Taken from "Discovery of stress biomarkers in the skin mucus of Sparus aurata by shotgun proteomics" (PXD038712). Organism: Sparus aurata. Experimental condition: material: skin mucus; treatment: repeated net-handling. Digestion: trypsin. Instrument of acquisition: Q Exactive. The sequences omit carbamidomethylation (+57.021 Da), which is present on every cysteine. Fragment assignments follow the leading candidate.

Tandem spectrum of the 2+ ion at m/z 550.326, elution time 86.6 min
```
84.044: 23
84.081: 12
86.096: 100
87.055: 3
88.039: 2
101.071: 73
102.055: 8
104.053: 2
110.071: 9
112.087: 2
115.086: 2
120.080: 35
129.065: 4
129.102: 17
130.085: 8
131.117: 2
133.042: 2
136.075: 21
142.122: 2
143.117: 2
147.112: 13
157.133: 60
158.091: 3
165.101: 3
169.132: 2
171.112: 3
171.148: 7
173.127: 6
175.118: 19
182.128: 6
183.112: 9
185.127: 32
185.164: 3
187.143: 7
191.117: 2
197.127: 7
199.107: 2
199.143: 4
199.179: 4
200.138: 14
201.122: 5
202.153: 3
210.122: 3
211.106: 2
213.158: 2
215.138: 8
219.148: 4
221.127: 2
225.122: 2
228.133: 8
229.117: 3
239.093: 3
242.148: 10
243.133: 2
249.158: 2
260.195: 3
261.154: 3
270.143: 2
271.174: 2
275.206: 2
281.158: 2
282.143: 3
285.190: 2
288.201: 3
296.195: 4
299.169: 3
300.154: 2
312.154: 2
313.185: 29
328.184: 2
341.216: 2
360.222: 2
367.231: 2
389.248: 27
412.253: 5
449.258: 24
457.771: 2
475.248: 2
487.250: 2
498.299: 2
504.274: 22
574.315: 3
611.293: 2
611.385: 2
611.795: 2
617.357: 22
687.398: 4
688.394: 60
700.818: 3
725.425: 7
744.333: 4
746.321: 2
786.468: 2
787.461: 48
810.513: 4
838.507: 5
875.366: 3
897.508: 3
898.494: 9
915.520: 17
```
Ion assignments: Imm-Q-NH3 at 84.04, Imm-L/I at 86.10, Imm-D at 88.04, Imm-Q at 101.07, Imm-R-NH3 at 112.09, int(VA-CO) at 143.12, a2 at 157.13, y1-NH3 at 158.09, int(VA) at 171.11, y1 at 175.12, b2 at 185.13, int(TL-CO) at 187.14, int(TL-H2O) at 197.13, int(QV-CO) at 200.14, int(LD-CO) at 201.12, int(TL) at 215.14, int(QV) at 228.13, int(LD) at 229.12, int(LQ) at 242.15, y2-NH3 at 271.17, a3 at 285.19, y2 at 288.20, int(QVA) at 299.17, int(ALD) at 300.15, b3 at 313.19, int(LQV) at 341.22, y3 at 389.25, b4 at 412.25, y8-H2O²⁺ at 449.26, y4-NH3 at 487.25, y4 at 504.27, y5 at 617.36, y6 at 688.39, y7 at 787.46, y8-H2O at 897.51, y8-NH3 at 898.49, y8 at 915.52
Leading candidate: ALQVALDTLR
Probability correct: 0.99
Lower-ranked matches: n/a
Modifications: none
From protein: Pyrin domain-containing protein (LOC115567531, A0A671Y321)
Taxon: Sparus aurata
Stretches of unproven order: A1-L2